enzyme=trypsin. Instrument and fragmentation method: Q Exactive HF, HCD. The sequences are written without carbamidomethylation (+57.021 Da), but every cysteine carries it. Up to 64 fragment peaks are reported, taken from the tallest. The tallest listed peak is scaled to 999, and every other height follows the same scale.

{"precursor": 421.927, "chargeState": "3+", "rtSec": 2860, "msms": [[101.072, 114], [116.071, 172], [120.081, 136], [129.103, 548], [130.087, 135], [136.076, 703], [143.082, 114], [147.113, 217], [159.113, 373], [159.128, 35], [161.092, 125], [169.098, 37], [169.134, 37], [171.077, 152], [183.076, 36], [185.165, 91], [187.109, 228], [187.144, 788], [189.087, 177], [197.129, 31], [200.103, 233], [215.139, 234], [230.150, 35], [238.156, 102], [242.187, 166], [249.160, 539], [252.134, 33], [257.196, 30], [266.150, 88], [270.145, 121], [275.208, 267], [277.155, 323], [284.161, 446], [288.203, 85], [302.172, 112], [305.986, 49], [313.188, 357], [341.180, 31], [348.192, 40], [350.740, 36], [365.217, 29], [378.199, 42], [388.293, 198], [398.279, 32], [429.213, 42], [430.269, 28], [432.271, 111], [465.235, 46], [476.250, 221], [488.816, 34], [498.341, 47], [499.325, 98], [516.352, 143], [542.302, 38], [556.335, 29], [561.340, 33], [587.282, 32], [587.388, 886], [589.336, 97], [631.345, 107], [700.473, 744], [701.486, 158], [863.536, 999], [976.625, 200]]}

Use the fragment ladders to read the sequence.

Taking the precursor at m/z 421.927 with its charge of 3+, we get a neutral mass of 1262.759 Da.

y series, read from the C-terminus, starting from water plus a proton (19.018):
y1 147.113: +128.095 = K
y2 275.208: +128.095 = K
y3 388.293: +113.085 = L/I
y4 516.352: +128.059 = Q
y5 587.388: +71.036 = A
y6 700.473: +113.085 = L/I
y7 863.536: +163.063 = Y
y8 976.625: +113.089 = L/I
Last y -> MH+ (whole peptide): 287.14 = a mass that would fit M + R, or T + W

Combined: {287.14}LYLAQLKK. These steps give only the mass of each gap. Read L as L or I.

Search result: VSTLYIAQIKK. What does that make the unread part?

VST accounts for the 287.14 gap (calc. 287.148).
The peptide's calculated mass is 1262.760 Da.

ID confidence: confident
Annotated peaks: y7 863.536 | y5 587.388 | internal TL-CO 187.144 | y6 700.473 | imm Y 136.076 | y1-H2O 129.103 | internal LY-CO 249.160 | internal STL-H2O 284.161 | a2 159.113 | internal IAQ 313.188 | internal LY 277.155 | y2 275.208 | internal TL 215.139 | internal AQ 200.103 | b2 187.109 | internal YIAQ 476.250 | y1 147.113 | y8 976.625 | y3 388.293 | internal ST 189.087 | internal IK 242.187 | internal ST-H2O 171.077 | y4 516.352 | y1-NH3 130.087 | internal ST-CO 161.092 | b3-H2O 270.145 | imm Q 101.072 | internal STL 302.172 | y7(2+) 432.271 | y4-NH3 499.325 | y4-H2O 498.341 | internal STLY 465.235 | internal YIA 348.192 | b2-H2O 169.098 | y6(2+) 350.740 | y8(2+) 488.816 | internal TL-H2O 197.129 | y2-H2O 257.196